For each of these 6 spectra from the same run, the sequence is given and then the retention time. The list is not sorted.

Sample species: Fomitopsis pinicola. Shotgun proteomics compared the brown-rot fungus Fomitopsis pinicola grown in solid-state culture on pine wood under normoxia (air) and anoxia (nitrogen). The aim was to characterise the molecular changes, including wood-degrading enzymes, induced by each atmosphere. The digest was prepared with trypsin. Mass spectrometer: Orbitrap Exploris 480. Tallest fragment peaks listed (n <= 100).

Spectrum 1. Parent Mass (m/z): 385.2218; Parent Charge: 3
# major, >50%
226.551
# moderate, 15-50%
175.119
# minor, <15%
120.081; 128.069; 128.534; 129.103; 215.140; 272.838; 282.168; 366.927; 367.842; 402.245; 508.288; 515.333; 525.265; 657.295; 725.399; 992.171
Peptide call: TLHGVMLNIR
Conf.: 99%
Fragment annotation: 175.119 [y1], 215.140 [b2], 402.245 [y3], 508.288 [b5], 515.333 [y4]
Eluted at 40.7 min

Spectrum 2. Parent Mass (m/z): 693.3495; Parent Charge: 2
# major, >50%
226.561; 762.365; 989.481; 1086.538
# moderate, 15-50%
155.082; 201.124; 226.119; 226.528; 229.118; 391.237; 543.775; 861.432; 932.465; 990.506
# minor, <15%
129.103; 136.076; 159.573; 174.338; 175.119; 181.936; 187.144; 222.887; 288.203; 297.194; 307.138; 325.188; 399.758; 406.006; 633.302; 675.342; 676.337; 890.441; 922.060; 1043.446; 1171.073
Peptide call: IDAPGAVSEEELR
Conf.: 99%
Fragment annotation: 155.082 [int. PG], 175.119 [y1], 201.124 [a2], 226.119 [int. APG], 229.118 [b2], 288.203 [y2], 325.188 [int. PGAV], 543.775 [y10²⁺], 762.365 [y6], 861.432 [y7], 932.465 [y8], 989.481 [y9], 1086.538 [y10]
Eluted at 45.4 min

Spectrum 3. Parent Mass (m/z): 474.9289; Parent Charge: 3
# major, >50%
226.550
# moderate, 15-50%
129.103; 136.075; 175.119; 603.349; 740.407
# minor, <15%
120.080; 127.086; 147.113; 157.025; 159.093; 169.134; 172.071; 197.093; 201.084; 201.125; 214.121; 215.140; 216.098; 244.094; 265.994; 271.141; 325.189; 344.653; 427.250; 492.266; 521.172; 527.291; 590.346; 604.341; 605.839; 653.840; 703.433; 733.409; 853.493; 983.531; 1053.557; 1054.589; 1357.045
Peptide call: VNGVAELHSELVR
Conf.: 99%
Fragment annotation: 175.119 [y1], 197.093 [b2-NH3], 214.121 [b2], 271.141 [b3], 427.250 [y7²⁺], 527.291 [y9²⁺], 603.349 [y5], 653.840 [y12-NH3²⁺], 740.407 [y6], 853.493 [y7]
Eluted at 41.4 min

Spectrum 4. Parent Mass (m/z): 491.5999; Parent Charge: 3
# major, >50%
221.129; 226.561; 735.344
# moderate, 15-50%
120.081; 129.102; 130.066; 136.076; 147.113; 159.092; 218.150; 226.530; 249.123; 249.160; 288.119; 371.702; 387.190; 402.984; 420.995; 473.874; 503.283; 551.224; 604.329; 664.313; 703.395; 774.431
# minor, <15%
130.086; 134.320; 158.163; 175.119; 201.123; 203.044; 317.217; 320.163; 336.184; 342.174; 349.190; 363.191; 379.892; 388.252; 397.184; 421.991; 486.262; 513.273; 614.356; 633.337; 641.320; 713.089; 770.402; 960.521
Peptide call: VGNKNWAVTDAVAK
Conf.: 99%
Fragment annotation: 129.102 [a2], 130.086 [y1-NH3], 147.113 [y1], 159.092 [imm W], 201.123 [y2-NH3], 218.150 [y2], 288.119 [int. TDA], 317.217 [y3], 387.190 [int. AVTD], 388.252 [y4], 486.262 [y5-NH3], 503.283 [y5], 513.273 [b5], 604.329 [y6], 703.395 [y7], 770.402 [b7], 774.431 [y8], 960.521 [y9]
Eluted at 30.6 min

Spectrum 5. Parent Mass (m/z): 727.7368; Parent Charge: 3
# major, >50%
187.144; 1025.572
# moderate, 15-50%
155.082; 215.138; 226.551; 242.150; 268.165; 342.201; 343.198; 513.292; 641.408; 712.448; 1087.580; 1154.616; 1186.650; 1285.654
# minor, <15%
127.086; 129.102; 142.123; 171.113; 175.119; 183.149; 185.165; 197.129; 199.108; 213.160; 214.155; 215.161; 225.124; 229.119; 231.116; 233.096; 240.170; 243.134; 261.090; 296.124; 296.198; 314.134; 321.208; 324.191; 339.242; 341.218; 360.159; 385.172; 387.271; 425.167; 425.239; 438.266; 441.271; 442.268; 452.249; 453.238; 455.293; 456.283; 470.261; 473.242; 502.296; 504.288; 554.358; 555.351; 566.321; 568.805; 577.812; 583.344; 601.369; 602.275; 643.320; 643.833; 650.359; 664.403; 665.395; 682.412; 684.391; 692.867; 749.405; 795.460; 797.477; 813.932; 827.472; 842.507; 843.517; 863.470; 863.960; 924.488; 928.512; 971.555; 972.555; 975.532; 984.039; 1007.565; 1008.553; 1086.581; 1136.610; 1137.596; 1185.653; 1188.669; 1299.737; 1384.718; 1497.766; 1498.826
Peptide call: TIQLVELVMEPTDAPGALKR
Conf.: 99%
Fragment annotation: 171.113 [int. PT-CO], 175.119 [y1], 185.165 [int. LV-CO], 187.144 [a2], 197.129 [b2-H2O], 199.108 [int. PT], 213.160 [int. LV], 214.155 [int. IQ-CO], 215.138 [b2], 225.124 [int. EL-H2O], 229.119 [int. VE], 231.116 [int. VM], 233.096 [int. ME-CO], 242.150 [int. IQ], 243.134 [int. EL], 261.090 [int. ME], 296.124 [int. PTD-H2O], 314.134 [int. PTD], 321.208 [y6²⁺], 324.191 [int. LVE-H2O], 341.218 [int. QLV], 342.201 [int. LVE], 343.198 [b3], 360.159 [int. VME], 385.172 [int. PTDA], 438.266 [b4-H2O], 441.271 [int. VELV], 456.283 [b4], 470.261 [int. QLVE], 473.242 [int. ELVM], 504.288 [y10-H2O²⁺], 513.292 [y10²⁺], 555.351 [b5], 568.805 [y11-H2O²⁺], 577.812 [y11²⁺], 641.408 [y6], 684.391 [b6], 692.867 [y13²⁺], 712.448 [y7], 749.405 [y14²⁺], 797.477 [b7], 813.932 [y15²⁺], 827.472 [y8], 863.470 [y16²⁺], 928.512 [y9], 975.532 [y18-NH3²⁺], 984.039 [y18²⁺], 1007.565 [y10-H2O], 1008.553 [y10-NH3], 1025.572 [y10], 1136.610 [y11-H2O], 1137.596 [y11-NH3], 1154.616 [y11], 1285.654 [y12], 1384.718 [y13]
Likely interfering peptide: GPIVDEGALVDVLR/2 at m/z 726.91, with 155.082 [b2], 268.165 [b3], 387.271 [y3], 502.296 [y4], 601.369 [y5], 842.507 [y8], 971.555 [y9], 1086.581 [y10], 1185.653 [y11]
Eluted at 83.0 min

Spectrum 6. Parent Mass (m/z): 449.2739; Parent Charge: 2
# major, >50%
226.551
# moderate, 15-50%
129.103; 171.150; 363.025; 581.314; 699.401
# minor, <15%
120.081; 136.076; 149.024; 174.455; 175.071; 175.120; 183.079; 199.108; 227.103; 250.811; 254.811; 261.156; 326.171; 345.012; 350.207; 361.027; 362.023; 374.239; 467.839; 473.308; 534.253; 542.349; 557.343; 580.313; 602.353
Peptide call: VVPEVLGGK
Conf.: 99%
Fragment annotation: 129.103 [y1-H2O], 171.150 [a2], 261.156 [y3], 326.171 [int. VPE], 350.207 [y7²⁺], 374.239 [y4], 473.308 [y5], 602.353 [y6], 699.401 [y7]
Eluted at 35.4 min